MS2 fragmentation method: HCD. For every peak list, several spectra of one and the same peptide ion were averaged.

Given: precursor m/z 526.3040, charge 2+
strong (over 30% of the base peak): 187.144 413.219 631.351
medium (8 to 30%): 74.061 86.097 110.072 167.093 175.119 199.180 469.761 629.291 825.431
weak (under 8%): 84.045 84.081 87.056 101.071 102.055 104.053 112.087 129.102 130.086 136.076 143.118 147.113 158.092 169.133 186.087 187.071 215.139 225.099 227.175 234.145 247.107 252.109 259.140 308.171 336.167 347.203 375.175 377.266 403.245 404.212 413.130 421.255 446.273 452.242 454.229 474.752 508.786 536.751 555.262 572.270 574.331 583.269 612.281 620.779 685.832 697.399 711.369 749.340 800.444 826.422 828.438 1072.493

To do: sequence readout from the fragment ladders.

The precursor has m/z 526.3040 and charge 2+, which gives a neutral mass of 1050.593 Da.

y series, C-terminal end first, starting from the mass of water plus a proton (19.018):
y1 175.119: +156.101 = R
y3 347.203: +172.084 = a gap (could be A + T, in either order)
y4 446.273: +99.070 = V
y5 574.331: +128.058 = Q
y6 631.351: +57.020 = G
y ion 825.431: +194.080 = a gap (could be G + H, in either order)
Delta (MH+ - last y): 226.17 = tentatively L/I + L/I

With a proton (1.007) as the starting point, the b ladder from the N-terminus reads:
b2 227.175: +226.168 = tentatively L/I + L/I
b ion 421.255: +194.080 = a gap (could be G + H, in either order)

Together the steps give <226.168><194.080>GQV<172.084>R, with each open stretch written as its mass.

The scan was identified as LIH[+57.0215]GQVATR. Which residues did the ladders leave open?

The gap of 226.168 is LI, calculated 226.168.
The gap of 194.080 is H[+57.0215], calculated 194.080.
The gap of 172.084 is AT, calculated 172.085.
Total: 1050.593 Da calculated, 1050.593 Da from the precursor.

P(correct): 99%
Annotation: imm. T (74.061) | imm. Q-NH3 (84.045) | imm. L/I (86.097) | imm. Q (101.071) | imm. H (110.072) | imm. R-NH3 (112.087) | y1-NH3+ (158.092) | y1+ (175.119) | GQ internal (186.087) | a2+ (199.180) | b2+ (227.175) | H[+57.0215]G internal (252.109) | y2-NH3+ (259.140) | IH[+57.0215] internal (308.171) | y3+ (347.203) | b3-H2O+ (403.245) | y7-H2O++ (404.212) | y7++ (413.219) | b3+ (421.255) | y4+ (446.273) | y8++ (469.761) | y5+ (574.331) | y6+ (631.351) | y7+ (825.431) | y7+ isotope (826.422)